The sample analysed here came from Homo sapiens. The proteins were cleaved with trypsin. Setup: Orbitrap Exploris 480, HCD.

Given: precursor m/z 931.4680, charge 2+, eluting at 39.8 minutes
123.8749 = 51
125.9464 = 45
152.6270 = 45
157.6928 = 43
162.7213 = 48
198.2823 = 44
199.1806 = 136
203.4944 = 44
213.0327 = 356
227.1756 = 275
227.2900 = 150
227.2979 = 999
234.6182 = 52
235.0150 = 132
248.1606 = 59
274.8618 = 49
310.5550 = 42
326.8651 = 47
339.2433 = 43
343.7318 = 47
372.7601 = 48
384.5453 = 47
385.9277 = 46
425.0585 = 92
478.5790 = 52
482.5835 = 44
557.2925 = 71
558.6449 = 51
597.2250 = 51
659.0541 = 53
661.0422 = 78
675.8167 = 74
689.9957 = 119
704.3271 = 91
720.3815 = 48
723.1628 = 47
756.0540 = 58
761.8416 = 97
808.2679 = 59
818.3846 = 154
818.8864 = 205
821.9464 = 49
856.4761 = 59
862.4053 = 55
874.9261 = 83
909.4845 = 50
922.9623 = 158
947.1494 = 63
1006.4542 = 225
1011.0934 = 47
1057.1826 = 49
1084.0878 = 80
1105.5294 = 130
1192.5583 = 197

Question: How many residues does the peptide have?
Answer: Peptide length = 18 residues.

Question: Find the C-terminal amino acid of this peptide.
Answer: Lysine, written K.

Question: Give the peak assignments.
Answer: y2 +TK = 248.1606 | y7 = 862.4053 | y9 +GS = 1006.4542 | y10 +V = 1105.5294 | y11 +S = 1192.5583 | y13^2+ +SA = 675.8167 | y14^2+ +G = 704.3271 | y15^2+ +D = 761.8416 | y16^2+ +L = 818.3846 | y17^2+ +L = 874.9261 | b2 +IL = 227.1756 | b9 = 856.4761 | a2 = 199.1806 | parent-17^2+ = 922.9623 | y16^2+ 13C = 818.8864

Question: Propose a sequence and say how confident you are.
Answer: ILLDGSASVGSHNFDTTK
P(correct): 0.99